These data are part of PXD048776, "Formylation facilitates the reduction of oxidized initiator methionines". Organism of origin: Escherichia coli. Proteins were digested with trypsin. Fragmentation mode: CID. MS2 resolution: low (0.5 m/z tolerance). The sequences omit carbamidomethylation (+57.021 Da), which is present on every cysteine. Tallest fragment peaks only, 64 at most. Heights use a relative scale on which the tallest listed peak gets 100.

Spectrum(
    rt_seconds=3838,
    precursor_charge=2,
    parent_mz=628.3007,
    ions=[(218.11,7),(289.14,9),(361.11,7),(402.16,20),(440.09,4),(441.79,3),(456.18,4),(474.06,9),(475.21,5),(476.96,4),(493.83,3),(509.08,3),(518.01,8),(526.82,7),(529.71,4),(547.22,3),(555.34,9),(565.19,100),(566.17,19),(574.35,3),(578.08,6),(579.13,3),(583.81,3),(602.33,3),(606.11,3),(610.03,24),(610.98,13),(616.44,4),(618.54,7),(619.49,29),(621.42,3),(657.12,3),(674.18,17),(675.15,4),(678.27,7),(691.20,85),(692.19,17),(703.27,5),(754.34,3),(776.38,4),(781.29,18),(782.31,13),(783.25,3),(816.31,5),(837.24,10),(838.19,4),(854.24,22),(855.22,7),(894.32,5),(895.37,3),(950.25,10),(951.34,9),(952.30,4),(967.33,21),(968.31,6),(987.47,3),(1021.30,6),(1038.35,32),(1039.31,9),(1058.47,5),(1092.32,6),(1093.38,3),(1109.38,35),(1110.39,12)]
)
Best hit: YDANNIYLAAQ
Confidence: 99%
Chemical formula: C56H82N14O19 | Calculated mass: 1254.5881 Da | Mass error: -1.0 ppm | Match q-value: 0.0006 | Source protein: Outer membrane porin C (ompC, Q8XE41) | Protein positions: 244-254 | Species: Escherichia coli | Observed mass: 1254.587 Da
Assigned peaks:
y2 218.11
y3 289.14
y4 402.16
y5 565.19
y6 678.27
b5 578.08
b6 691.20
b7 854.24
b8 967.33
b9 1038.35
b10 1109.38
y5-H2O 547.22
b6-NH3 674.18
b7-NH3 837.24
b8-NH3 950.25
b9-NH3 1021.30
precursor-H2O^2+ 619.49
y5 M+1 566.17
b5 M+1 579.13
b6-NH3 M+1 675.15
b6 M+1 692.19
b7-NH3 M+1 838.19
b7 M+1 855.22
b8 M+1 968.31
b9 M+1 1039.31
b10 M+1 1110.39